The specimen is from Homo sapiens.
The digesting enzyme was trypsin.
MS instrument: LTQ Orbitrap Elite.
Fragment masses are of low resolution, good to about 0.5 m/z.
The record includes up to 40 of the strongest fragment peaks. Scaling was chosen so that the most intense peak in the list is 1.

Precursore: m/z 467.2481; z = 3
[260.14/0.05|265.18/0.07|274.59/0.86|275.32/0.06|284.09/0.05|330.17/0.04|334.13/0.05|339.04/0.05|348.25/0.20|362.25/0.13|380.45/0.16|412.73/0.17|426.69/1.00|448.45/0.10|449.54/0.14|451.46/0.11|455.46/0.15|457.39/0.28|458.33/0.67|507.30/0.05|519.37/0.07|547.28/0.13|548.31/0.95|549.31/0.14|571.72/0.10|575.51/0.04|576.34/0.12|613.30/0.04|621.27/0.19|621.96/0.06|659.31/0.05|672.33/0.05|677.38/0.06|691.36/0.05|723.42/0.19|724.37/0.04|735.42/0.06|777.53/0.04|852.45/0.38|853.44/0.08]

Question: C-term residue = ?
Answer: K, that is, lysine.

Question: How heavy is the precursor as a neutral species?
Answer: First m/z − 1.00728, then × 3: 1398.722 Da.

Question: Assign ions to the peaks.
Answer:
y2 265.18
y4 451.46
y5 548.31
y5++ 274.59
y6 677.38
y7++ 412.73
b5 519.37
b5++ 260.14
b6 576.34
b7 723.42
b8 852.45
b8++ 426.69
y6-H2O 659.31
y6-H2O++ 330.17
y5 M+1 549.31
b7 M+1 724.37
b8 M+1 853.44

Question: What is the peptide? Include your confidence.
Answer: K(+4)GTVEGFEPADNK(+4) (confidence 99%)

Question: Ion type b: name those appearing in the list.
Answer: b5, b6, b7 and b8.

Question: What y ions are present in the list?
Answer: y2, y4, y5, y6 and y7.